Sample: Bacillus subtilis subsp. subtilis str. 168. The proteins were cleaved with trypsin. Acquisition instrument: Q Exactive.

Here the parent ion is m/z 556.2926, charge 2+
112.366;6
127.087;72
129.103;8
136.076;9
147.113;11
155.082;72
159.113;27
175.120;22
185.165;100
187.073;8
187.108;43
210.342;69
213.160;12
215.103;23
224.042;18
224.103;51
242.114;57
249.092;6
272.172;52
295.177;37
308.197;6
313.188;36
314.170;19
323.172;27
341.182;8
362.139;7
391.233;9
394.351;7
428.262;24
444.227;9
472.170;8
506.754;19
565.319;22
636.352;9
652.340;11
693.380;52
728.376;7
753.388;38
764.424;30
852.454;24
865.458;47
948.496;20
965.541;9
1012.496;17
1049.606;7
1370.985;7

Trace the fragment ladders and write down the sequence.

Precursor m/z 556.2926, charge 2+, neutral mass 1110.571 Da.

From a start of water plus a proton (19.018), the y ions read from the C-terminal end:
y1 175.120: +156.102 = R
y2 272.172: +97.052 = P
y 428.262: +156.090 = a gap consistent with R, or G + V
y 565.319: +137.057 = H
y 636.352: +71.033 = A
y 693.380: +57.028 = G
y 764.424: +71.044 = A
y 865.458: +101.034 = T
y 1012.496: +147.038 = M(+15.99)
Last y ion to whole peptide (MH+): 99.08 = V

Together the steps give VM[+15.9949]TAGAH(156.090 Da)PR, with each open stretch written as its mass.

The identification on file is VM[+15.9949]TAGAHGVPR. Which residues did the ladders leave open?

156.090 Da is GV, whose residues add up to 156.090.
Calculated mass 1110.560 Da; observed 1110.571 Da.

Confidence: highly likely, 90%
Ion assignments:
y1	175.120
y2	272.172
y4	428.262
y10(2+)	506.754
y5	565.319
y6	636.352
y7	693.380
y8	764.424
y9	865.458
y10-CH4SO	948.496
y10	1012.496